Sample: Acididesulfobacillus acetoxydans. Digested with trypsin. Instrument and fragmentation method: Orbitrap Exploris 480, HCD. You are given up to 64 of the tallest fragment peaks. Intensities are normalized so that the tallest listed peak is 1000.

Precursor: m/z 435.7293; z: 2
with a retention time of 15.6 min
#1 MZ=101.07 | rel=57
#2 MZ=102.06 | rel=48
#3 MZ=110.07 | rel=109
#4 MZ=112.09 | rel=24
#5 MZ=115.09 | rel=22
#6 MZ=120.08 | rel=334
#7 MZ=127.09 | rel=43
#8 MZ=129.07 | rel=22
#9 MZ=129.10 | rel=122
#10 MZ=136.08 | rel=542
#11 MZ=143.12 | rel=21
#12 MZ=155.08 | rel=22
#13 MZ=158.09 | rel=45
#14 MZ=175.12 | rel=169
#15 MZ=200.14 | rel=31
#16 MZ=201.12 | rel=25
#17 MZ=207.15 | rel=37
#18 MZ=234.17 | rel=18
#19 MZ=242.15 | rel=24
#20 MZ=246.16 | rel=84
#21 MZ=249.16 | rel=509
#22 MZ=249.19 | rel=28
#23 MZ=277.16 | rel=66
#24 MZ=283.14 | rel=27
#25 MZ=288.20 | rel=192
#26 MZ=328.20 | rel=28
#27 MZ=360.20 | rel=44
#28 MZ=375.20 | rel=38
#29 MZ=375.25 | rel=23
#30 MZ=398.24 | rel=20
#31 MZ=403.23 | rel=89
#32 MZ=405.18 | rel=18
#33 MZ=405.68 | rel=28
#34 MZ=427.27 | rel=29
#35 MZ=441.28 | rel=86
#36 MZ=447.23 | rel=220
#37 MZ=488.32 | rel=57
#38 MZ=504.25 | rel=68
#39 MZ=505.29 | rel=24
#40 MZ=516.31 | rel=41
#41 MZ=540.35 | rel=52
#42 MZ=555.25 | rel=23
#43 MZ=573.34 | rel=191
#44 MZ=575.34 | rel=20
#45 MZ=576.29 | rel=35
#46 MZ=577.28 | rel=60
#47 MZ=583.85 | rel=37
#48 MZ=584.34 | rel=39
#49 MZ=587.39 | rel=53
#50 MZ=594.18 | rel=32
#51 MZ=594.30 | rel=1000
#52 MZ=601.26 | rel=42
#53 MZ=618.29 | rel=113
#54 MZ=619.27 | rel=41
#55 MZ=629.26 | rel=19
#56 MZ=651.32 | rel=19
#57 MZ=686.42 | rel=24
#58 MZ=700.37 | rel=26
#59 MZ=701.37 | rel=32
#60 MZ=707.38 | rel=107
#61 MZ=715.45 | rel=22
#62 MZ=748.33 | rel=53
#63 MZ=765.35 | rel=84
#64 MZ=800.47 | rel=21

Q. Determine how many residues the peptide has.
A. It contains 7 residues.

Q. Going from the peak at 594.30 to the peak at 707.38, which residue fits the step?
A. The spacing of 113.08 matches leucine or isoleucine (L/I), whose residue mass is 113.08.

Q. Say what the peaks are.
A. 175.12: y1 +R | 360.20: y3 +GQ | 447.23: y4 +S | 594.30: y5 +F | 707.38: y6 +I | 277.16: b2 +YI | 158.09: y1-NH3 | 576.29: y5-H2O | 577.28: y5-NH3 | 249.16: a2 | 101.07: Imm-Q | 112.09: Imm-R-NH3 | 120.08: Imm-F | 136.08: Imm-Y

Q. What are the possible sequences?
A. YIFSGQR [near certain]
Further peaks fit a co-eluting peptide: AKQIVFNEEAR, 3+, precursor 435.57. Ions: 200.14: b2 | 246.16: y2 | 328.20: b3 | 375.20: y3 | 441.28: b4 | 540.35: b5 | 618.29: y5 | 765.35: y6